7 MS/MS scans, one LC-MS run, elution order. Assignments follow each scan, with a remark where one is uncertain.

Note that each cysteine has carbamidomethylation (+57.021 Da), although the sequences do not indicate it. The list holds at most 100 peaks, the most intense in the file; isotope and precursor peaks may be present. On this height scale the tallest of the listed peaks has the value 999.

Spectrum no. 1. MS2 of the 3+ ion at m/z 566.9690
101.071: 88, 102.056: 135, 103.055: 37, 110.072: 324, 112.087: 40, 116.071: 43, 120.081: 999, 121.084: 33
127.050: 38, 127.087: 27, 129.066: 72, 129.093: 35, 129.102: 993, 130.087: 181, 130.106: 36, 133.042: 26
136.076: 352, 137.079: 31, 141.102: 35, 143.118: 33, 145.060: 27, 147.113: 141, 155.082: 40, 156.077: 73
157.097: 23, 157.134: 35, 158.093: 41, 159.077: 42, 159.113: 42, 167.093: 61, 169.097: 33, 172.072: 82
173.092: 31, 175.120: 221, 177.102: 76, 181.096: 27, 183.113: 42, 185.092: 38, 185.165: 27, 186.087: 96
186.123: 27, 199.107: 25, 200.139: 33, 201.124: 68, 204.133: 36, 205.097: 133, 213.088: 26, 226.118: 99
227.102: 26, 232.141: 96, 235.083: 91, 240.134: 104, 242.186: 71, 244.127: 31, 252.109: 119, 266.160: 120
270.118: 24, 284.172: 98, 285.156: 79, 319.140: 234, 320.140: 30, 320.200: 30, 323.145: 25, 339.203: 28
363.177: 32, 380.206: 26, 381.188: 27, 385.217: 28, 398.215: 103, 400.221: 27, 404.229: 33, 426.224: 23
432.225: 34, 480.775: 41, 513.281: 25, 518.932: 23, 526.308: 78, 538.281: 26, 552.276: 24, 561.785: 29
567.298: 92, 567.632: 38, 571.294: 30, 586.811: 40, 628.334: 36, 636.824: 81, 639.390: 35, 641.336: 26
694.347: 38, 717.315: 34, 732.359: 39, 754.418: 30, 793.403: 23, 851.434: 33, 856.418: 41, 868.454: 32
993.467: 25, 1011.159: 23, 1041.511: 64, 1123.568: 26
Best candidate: FGNLKN[Deamidated]GVNDIKNHK, 98%
Precursor mass error: +0.1 ppm; Matched intensity: 52%; Bond coverage: 11 of 14; Protein: cAMP-dependent protein kinase catalytic subunit alpha (PRKACA, P17612)
Peak identities: 147.113 (y1+); 284.172 (y2+); 398.215 (y3+); 526.308 (y4+); 639.390 (y5+); 320.200 (y5++); 754.418 (y6+); 868.454 (y7+); 205.097 (b2+); 319.140 (b3+); 432.225 (b4+); 732.359 (b7+); 129.102 (y1-H2O+); 130.087 (y1-NH3+); 266.160 (y2-H2O+); 380.206 (y3-H2O+); 381.188 (y3-NH3+); 851.434 (y7-NH3+); 426.224 (y7-NH3++); 561.785 (y10-NH3++); 177.102 (a2+); 404.229 (a4+); 285.156 (int. GNL); 400.221 (int. KN[Deamidated]GV); 110.072 (imm(H)); 120.081 (imm(F)); 121.084 (imm(F) 13C); 130.106 (y1-H2O+ 13C); 320.140 (b3+ 13C)

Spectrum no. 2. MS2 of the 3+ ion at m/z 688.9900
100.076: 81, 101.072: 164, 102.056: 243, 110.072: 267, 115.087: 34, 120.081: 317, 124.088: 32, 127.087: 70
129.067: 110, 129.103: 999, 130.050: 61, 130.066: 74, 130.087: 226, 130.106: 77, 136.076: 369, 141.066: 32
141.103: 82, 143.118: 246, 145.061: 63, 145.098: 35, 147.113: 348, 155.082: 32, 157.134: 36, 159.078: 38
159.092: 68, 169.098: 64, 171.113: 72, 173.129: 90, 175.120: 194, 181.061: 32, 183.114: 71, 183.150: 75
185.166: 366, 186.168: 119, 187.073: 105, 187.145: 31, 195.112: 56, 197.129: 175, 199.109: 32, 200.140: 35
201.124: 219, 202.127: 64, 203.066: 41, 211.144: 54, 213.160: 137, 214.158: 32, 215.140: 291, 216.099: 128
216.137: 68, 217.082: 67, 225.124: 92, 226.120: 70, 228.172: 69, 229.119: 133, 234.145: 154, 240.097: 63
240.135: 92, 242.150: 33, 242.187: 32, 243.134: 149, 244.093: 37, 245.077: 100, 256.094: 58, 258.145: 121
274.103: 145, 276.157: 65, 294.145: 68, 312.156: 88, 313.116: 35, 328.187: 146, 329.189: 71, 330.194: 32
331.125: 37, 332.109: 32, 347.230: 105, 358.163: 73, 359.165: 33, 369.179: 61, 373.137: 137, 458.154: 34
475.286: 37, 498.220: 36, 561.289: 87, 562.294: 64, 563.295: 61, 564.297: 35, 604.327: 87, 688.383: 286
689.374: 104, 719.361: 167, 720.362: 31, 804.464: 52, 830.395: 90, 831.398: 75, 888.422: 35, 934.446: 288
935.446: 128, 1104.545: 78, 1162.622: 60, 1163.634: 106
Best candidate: ELSGESDELGISQDEQLSK via the M+1 peak, 90%
Matched intensity: 43%; Bond coverage: 9 of 18; Protein: SH3 domain-containing kinase-binding protein 1 (SH3KBP1, Q96B97)
Peak identities: 147.113 (y1+); 234.145 (y2+); 347.230 (y3+); 475.286 (y4+); 604.327 (y5+); 719.361 (y6+); 934.446 (y8+); 1104.545 (y10+); 243.134 (b2+); 129.103 (y1-H2O+); 130.087 (y1-NH3+); 216.137 (y2-H2O+); 830.395 (y7-NH3+); 225.124 (b2-H2O+); 312.156 (b3-H2O+); 369.179 (b4-H2O+); 498.220 (b5-H2O+); 102.056 (a1+); 215.140 (a2+); 240.135 (int. LSG-H2O); 256.094 (int. SGE-H2O); 258.145 (int. LSG); 274.103 (int. SGE); 313.116 (int. SQD-H2O); 331.125 (int. SQD); 332.109 (int. ESD); 358.163 (int. DEL); 373.137 (int. QDE); 101.072 (imm(Q)); 359.165 (int. DEL 13C); 720.362 (y6+ 13C); 831.398 (y7-NH3+ 13C); 935.446 (y8+ 13C)

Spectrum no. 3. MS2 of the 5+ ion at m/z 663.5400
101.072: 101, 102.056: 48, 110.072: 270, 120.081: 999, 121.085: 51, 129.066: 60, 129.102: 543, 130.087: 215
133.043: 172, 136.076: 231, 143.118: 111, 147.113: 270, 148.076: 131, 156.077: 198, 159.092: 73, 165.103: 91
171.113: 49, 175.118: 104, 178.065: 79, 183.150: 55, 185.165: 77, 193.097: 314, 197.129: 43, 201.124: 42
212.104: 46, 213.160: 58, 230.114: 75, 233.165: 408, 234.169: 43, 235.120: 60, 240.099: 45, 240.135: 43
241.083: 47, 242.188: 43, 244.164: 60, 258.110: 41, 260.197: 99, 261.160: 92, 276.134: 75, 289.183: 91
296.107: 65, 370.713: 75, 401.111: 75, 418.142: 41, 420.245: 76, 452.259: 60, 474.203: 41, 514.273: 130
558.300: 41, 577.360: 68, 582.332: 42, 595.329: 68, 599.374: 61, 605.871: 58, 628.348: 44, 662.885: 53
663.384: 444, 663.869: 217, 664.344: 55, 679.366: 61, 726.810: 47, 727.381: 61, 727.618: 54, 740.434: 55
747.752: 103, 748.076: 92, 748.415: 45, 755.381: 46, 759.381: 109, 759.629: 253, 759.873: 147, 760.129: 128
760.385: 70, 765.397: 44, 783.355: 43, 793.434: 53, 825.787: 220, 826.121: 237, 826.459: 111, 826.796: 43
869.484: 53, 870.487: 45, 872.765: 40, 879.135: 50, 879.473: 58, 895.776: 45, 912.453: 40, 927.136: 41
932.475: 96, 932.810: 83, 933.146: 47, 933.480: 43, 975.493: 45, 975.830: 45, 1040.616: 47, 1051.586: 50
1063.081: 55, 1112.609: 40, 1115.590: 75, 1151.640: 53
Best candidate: LFQECCPHSTDRVVLIGGKPDRVVECIK via the M+1 peak, 90%
Matched intensity: 47%; Bond coverage: 12 of 27; Protein: Heterogeneous nuclear ribonucleoprotein K (HNRNPK, P61978)
Peak identities: 147.113 (y1+); 260.197 (y2+); 452.259 (y7++); 1115.590 (y9+); 558.300 (y9++); 679.366 (y12++); 747.752 (y20+++); 793.434 (y21+++); 825.787 (y22+++); 879.135 (y23+++); 932.475 (y24+++); 975.493 (y25+++); 261.160 (b2+); 129.102 (y1-H2O+); 130.087 (y1-NH3+); 242.188 (y2-H2O+); 1112.609 (y20-NH3++); 233.165 (a2+); 418.142 (int. QEC); 101.072 (imm(Q)); 102.056 (imm(E)); 110.072 (imm(H)); 120.081 (imm(F)); 133.043 (imm(C(cam))); 121.085 (imm(F) 13C); 234.169 (a2+ 13C); 826.121 (y22+++ 13C); 826.459 (y22+++ 13C2); 826.796 (y22+++ 13C3); 879.473 (y23+++ 13C); 932.810 (y24+++ 13C); 933.146 (y24+++ 13C2); 933.480 (y24+++ 13C3); 975.830 (y25+++ 13C)

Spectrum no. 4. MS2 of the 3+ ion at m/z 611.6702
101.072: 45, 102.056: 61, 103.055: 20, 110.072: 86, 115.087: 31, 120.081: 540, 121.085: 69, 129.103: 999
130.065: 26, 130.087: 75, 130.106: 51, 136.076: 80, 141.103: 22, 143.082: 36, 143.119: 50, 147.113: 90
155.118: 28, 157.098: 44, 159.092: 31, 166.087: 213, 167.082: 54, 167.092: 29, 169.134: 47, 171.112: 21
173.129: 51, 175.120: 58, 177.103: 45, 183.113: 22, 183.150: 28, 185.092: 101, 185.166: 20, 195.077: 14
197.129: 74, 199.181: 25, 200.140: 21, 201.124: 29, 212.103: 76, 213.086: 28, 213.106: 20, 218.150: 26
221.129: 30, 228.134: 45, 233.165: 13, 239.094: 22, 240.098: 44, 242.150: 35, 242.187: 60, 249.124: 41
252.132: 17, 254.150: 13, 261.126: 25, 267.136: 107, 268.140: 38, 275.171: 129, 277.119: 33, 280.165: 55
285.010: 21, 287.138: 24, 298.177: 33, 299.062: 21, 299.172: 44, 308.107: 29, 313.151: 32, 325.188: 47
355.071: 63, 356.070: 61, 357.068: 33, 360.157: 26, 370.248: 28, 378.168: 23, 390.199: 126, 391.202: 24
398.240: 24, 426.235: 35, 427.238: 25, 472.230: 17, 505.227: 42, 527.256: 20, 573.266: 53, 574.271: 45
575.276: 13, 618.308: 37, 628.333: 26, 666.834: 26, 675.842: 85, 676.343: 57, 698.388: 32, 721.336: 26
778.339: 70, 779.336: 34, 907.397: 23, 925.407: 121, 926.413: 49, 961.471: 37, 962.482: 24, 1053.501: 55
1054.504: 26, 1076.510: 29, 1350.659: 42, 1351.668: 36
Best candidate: IKAAVPSIKFCLDN[Deamidated]GAK, 99%
Precursor mass error: +1.2 ppm; Matched intensity: 54%; Bond coverage: 11 of 16; Protein: Phosphoglycerate kinase 1 (PGK1, P00558)
Peak identities: 147.113 (y1+); 218.150 (y2+); 275.171 (y3+); 390.199 (y4+); 505.227 (y5+); 618.308 (y6+); 778.339 (y7+); 925.407 (y8+); 1053.501 (y9+); 527.256 (y9++); 1350.659 (y12+); 675.842 (y12++); 242.187 (b2+); 129.103 (y1-H2O+); 130.087 (y1-NH3+); 200.140 (y2-H2O+); 201.124 (y2-NH3+); 907.397 (y8-H2O+); 666.834 (y12-H2O++); 233.165 (b5-H2O++); 242.150 (int. AAV); 280.165 (int. PSI-H2O); 298.177 (int. PSI); 370.248 (int. KAAV); 120.081 (imm(F)); 121.085 (imm(F) 13C); 130.106 (y1-H2O+ 13C); 391.202 (y4+ 13C); 676.343 (y12++ 13C); 779.336 (y7+ 13C); 926.413 (y8+ 13C); 1054.504 (y9+ 13C); 1351.668 (y12+ 13C)

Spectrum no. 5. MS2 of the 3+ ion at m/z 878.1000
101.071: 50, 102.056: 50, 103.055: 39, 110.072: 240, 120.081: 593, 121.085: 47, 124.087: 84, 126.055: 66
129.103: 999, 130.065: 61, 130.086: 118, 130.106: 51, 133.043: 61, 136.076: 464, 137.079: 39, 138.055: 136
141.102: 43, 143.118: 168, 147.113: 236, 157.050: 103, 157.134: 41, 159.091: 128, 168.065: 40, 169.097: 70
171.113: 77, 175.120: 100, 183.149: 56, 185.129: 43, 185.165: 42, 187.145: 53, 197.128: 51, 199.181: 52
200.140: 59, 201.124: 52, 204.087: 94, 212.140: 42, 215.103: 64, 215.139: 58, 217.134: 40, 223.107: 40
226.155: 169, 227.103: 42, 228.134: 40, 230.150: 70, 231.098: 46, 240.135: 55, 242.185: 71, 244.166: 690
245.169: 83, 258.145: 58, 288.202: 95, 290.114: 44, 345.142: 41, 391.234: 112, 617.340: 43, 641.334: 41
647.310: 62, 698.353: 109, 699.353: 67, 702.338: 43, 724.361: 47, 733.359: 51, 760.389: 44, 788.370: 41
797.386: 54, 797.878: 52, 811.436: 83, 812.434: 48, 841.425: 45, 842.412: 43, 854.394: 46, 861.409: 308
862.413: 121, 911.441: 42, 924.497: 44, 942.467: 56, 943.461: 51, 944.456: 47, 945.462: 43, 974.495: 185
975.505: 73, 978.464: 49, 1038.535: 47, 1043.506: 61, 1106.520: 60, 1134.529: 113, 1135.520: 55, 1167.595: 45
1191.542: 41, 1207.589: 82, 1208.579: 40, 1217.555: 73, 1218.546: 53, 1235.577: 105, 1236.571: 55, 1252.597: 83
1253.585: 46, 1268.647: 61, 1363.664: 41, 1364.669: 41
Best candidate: VDVFREDLCTKTENLLGSYFPK via the M+1 peak, 80%; alternatively VDVFREDLCTKTEN[Deamidated]LLGSYFPK, 10%
Protein: Proteasome activator complex subunit 1 (PSME1, Q06323)
Peak identities (first sequence): 147.113 (y1+); 244.166 (y2+); 391.234 (y3+); 641.334 (y5+); 698.353 (y6+); 811.436 (y7+); 1167.595 (y10+); 1268.647 (y11+); 215.103 (b2+); 617.340 (b5+); 861.409 (b7+); 974.495 (b8+); 1134.529 (b9+); 1235.577 (b10+); 1363.664 (b11+); 797.386 (b13++); 854.394 (b14++); 129.103 (y1-H2O+); 130.086 (y1-NH3+); 226.155 (y2-H2O+); 1217.555 (b10-H2O+); 788.370 (b13-H2O++); 143.118 (int. LG-CO); 171.113 (int. LG); 200.140 (int. NL-CO); 212.140 (int. TK-H2O); 228.134 (int. NL); 230.150 (int. TK); 231.098 (int. TE); 240.135 (int. LGS-H2O); 258.145 (int. LGS); 345.142 (int. TEN); 102.056 (imm(E)); 120.081 (imm(F)); 133.043 (imm(C(cam))); 136.076 (imm(Y)); 121.085 (imm(F) 13C); 130.106 (y1-H2O+ 13C); 137.079 (imm(Y) 13C); 245.169 (y2+ 13C); 699.353 (y6+ 13C); 812.434 (y7+ 13C); 862.413 (b7+ 13C); 975.505 (b8+ 13C); 1236.571 (b10+ 13C); 1364.669 (b11+ 13C)

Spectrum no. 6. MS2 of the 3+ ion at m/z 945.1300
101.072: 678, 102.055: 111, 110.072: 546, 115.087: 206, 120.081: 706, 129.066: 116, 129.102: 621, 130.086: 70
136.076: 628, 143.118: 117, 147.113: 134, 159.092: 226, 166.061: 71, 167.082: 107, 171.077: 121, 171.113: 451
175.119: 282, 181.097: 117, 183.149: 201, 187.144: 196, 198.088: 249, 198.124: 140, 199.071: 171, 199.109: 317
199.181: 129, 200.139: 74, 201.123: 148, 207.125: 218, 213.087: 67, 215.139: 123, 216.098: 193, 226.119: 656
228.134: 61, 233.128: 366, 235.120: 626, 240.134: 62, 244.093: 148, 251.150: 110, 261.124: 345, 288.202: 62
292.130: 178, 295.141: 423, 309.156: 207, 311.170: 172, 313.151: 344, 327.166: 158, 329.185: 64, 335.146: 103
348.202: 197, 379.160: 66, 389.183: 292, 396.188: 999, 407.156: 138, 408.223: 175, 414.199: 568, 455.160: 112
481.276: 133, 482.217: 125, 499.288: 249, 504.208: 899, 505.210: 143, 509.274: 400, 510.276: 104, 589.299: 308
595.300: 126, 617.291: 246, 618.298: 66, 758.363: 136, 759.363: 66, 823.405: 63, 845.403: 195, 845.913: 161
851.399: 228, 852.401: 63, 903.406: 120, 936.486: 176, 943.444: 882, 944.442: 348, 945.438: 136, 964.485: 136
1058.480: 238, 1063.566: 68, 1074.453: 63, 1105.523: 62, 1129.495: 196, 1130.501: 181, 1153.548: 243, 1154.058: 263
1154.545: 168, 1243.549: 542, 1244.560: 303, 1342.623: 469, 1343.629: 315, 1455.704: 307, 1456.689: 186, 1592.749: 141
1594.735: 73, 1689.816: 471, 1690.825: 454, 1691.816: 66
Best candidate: TPQSIPYQDLPHLVNADGQYLFCR via the M+1 peak, 90%
Matched intensity: 77%; Bond coverage: 17 of 23; Protein: Monoglyceride lipase (MGLL, Q99685)
Peak identities: 175.119 (y1+); 335.146 (y2+); 482.217 (y3+); 595.300 (y4+); 758.363 (y5+); 943.444 (y7+); 1058.480 (y8+); 1129.495 (y9+); 1243.549 (y10+); 1342.623 (y11+); 1455.704 (y12+); 1592.749 (y13+); 1689.816 (y14+); 845.403 (y14++); 1153.548 (y19++); 199.109 (b2+); 327.166 (b3+); 414.199 (b4+); 181.097 (b2-H2O+); 309.156 (b3-H2O+); 396.188 (b4-H2O+); 509.274 (b5-H2O+); 936.486 (b17-H2O++); 171.113 (a2+); 198.088 (int. QS-H2O); 198.124 (int. PQ-CO); 201.123 (int. SI); 207.125 (int. PH-CO); 216.098 (int. QS); 226.119 (int. PQ); 233.128 (int. PY-CO); 235.120 (int. PH); 244.093 (int. QD); 251.150 (int. HL); 261.124 (int. PY); 292.130 (int. YQ); 295.141 (int. PQS-H2O); 313.151 (int. PQS); 348.202 (int. LPH); 389.183 (int. PYQ); 407.156 (int. YQD); 504.208 (int. PYQD); 617.291 (int. PYQDL); 101.072 (imm(Q)); 110.072 (imm(H)); 120.081 (imm(F)); 136.076 (imm(Y)); 505.210 (int. PYQD 13C); 510.276 (b5-H2O+ 13C); 618.298 (int. PYQDL 13C); 759.363 (y5+ 13C); 845.913 (y14++ 13C); 944.442 (y7+ 13C); 945.438 (y7+ 13C2); 1130.501 (y9+ 13C); 1154.058 (y19++ 13C); 1244.560 (y10+ 13C); 1343.629 (y11+ 13C); 1690.825 (y14+ 13C); 1691.816 (y14+ 13C2)

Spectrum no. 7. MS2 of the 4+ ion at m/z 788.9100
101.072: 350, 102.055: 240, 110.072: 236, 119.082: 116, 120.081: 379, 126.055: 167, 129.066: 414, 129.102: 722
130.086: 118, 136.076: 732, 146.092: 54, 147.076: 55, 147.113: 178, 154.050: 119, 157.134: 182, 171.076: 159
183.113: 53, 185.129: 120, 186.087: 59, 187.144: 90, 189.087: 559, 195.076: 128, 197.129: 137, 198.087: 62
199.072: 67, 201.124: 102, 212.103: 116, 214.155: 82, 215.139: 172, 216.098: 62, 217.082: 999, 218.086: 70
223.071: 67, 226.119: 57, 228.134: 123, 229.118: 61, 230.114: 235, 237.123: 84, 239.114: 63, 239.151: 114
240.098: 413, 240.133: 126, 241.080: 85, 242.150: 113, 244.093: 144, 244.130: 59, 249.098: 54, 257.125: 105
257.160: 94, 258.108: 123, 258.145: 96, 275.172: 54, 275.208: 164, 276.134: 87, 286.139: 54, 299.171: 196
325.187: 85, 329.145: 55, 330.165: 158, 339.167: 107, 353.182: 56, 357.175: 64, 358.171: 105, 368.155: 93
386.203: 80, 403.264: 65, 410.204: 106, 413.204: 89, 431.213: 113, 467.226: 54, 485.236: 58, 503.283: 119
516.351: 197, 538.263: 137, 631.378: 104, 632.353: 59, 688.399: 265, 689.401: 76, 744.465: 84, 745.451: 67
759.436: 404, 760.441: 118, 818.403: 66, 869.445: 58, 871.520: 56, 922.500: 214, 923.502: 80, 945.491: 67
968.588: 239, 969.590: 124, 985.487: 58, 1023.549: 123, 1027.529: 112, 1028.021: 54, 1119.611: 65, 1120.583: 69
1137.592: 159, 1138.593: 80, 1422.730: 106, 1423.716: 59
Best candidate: SELTQQLNALFQDKLGEVNTYAGDLQKK via the M+1 peak, 55%; alternatively SELTQQLN[Deamidated]ALFQDKLGEVNTYAGDLQKK, 15%; alternatively SELTQQ[Deamidated]LNALFQDKLGEVNTYAGDLQKK, 10%; alternatively SELTQ[Deamidated]QLNALFQDKLGEVNTYAGDLQKK, 5%
Protein: Apolipoprotein A-IV (APOA4, P06727)
Peak identities (first sequence): 147.113 (y1+); 275.208 (y2+); 403.264 (y3+); 516.351 (y4+); 631.378 (y5+); 688.399 (y6+); 759.436 (y7+); 922.500 (y8+); 1023.549 (y9+); 1137.592 (y10+); 1422.730 (y13+); 1027.529 (y18++); 217.082 (b2+); 330.165 (b3+); 431.213 (b4+); 985.487 (b9+); 129.102 (y1-H2O+); 130.086 (y1-NH3+); 945.491 (y17-NH3++); 199.072 (b2-H2O+); 413.204 (b4-H2O+); 189.087 (a2+); 244.093 (int. AGD); 286.139 (int. GEV); 299.171 (int. LNA); 357.175 (int. DLQ); 358.171 (int. TQQ); 101.072 (imm(Q)); 102.055 (imm(E)); 120.081 (imm(F)); 136.076 (imm(Y)); 218.086 (b2+ 13C); 689.401 (y6+ 13C); 760.441 (y7+ 13C); 923.502 (y8+ 13C); 1138.593 (y10+ 13C)

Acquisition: Sample from Homo sapiens. The sample: material: peripheral blood mononuclear cells; treatment: untreated control; extract: cytoplasmic proteins; method: LC-MS/MS, Q Exactive. Proteins were proteolysed with trypsin. Fragmentation type: HCD.